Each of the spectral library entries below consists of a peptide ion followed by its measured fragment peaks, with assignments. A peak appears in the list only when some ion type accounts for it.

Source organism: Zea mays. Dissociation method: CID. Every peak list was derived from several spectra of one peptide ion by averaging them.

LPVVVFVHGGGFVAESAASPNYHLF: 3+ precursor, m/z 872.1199
409.271 ... 78 b4
416.224 ... 113 y3
508.341 ... 124 b5
579.286 ... 147 y4
605.330 ... 152 b12++
654.867 ... 503 b13++
690.386 ... 303 b14++
754.906 ... 446 b15++
789.418 ... 221 b16-H2O++
790.380 ... 851 y6
798.420 ... 247 b16++
824.935 ... 335 b17-H2O++
833.945 ... 136 b17++
834.436 ... 199 b17++ 13C
834.948 ... 168 b17++ 13C2
866.107 ... 148 p-H2O+++
869.460 ... 481 b18++
877.407 ... 1000 y7
912.973 ... 216 b19++
948.447 ... 656 y8
1019.483 ... 308 y9
1053.986 ... 77 y20++
1103.527 ... 168 y21++
1106.512 ... 312 y10
1153.060 ... 81 y22++
1235.551 ... 120 y11
1236.569 ... 155 y11 13C
1306.591 ... 111 y12
1308.727 ... 120 b13
Reliability: 99%

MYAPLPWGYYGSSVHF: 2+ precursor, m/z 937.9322
267.107 ... 92 a2
282.181 ... 107 int(APL)
295.102 ... 245 b2
366.142 ... 128 b3
402.208 ... 58 y3
463.190 ... 180 b4
548.285 ... 134 a5
576.276 ... 460 b5
633.293 ... 144 y6
645.333 ... 75 a6
650.284 ... 892 y11++
673.317 ... 84 b6
724.298 ... 61 int(PWGYYG)
755.351 ... 1000 y13++
790.867 ... 717 y14++
796.351 ... 182 y7
859.407 ... 141 b7
959.413 ... 80 y8
1016.436 ... 277 y9
1299.572 ... 507 b11
Reliability: 99%